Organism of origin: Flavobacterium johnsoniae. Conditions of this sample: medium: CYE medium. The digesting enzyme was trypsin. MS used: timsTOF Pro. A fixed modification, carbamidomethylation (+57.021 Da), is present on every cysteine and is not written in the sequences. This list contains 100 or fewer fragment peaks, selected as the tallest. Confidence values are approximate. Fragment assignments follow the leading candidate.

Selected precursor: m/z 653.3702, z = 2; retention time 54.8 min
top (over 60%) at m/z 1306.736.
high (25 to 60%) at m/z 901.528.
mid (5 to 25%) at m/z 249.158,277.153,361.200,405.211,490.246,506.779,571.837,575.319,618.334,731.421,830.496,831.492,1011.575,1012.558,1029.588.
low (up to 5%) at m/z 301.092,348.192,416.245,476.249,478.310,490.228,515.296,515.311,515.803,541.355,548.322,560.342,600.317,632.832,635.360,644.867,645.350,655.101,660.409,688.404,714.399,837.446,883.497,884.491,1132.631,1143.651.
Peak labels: 249.158 = a2 | 277.153 = b2 | 361.200 = y2 | 405.211 = b3 | 476.249 = b4 | 490.246 = y3 | 506.779 = y8-17(2+) | 515.296 = y8(2+) | 571.837 = y9(2+) | 575.319 = b5 | 600.317 = y4-18 | 618.334 = y4 | 644.867 = parent-17(2+) | 660.409 = a6 | 688.404 = b6 | 714.399 = y5-17 | 731.421 = y5 | 830.496 = y6 | 883.497 = y7-18 | 884.491 = y7-17 | 901.528 = y7 | 1011.575 = y8-18 | 1012.558 = y8-17 | 1029.588 = y8
Leading candidate: YIQAVLKEWR
Confidence in the match: 99%
Mods: none
Molecular formula: C62H96N16O15
Calculated monoisotopic mass: 1304.7241 Da
Precursor error: +1.3 ppm
Protein: Coproporphyrinogen-III oxidase (SAMN05444388_105287, A0A1M5PB90)
Location: 84-93
Measured neutral mass: 1304.726 Da
Stretches of unproven order: W9-R10